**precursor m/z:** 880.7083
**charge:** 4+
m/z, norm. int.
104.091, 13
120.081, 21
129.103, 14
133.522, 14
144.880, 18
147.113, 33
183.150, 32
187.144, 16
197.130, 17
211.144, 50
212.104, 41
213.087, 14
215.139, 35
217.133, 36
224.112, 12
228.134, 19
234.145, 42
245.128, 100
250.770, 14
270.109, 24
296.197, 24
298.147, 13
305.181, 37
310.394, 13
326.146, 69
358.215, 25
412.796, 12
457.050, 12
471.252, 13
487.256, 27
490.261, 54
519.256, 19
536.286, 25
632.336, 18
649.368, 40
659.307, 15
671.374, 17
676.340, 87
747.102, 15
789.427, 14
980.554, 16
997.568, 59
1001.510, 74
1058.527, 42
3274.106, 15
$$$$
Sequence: ITVSNGVLNVPNNPIIPFIEGDGTGPDIWNAASK 0.90
PTMs: none
Molecular formula: C158H247N41O50
Calculated mass: 3518.8045 Da
Explained intensity: 83%
Protein match: Isocitrate dehydrogenase [NADP] (icd, P39126)
Location: 7-40
Protein's organism: Bacillus subtilis
Peak labels: 120.08 = F immonium, 129.10 = y1-H2O, 147.11 = y1, 183.15 = int. PI-CO, 187.14 = a2, 197.13 = b2-H2O, 211.14 = int. PI, 212.10 = int. PN, 213.09 = int. PD, 215.14 = b2, 217.13 = int. PF-CO, 228.13 = int. LN, 234.15 = y2, 245.13 = int. PF, 270.11 = int. GPD, 296.20 = b3-H2O, 305.18 = y3, 326.15 = int. PNN, 358.22 = int. IPF, 487.26 = int. PFIE, 490.26 = y5, 536.29 = int. PNNPI, 649.37 = int. PNNPII, 659.31 = int. PFIEGD, 671.37 = b7, 676.34 = y6, 789.43 = y7, 997.57 = b10, 1001.51 = y9, 1058.53 = y10

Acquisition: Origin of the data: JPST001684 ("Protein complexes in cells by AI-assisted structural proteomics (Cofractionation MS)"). The sample analysed here came from Bacillus subtilis subsp. subtilis str. 168. The sample: strain: 168. The digestion used trypsin. These spectra were measured on Q Exactive.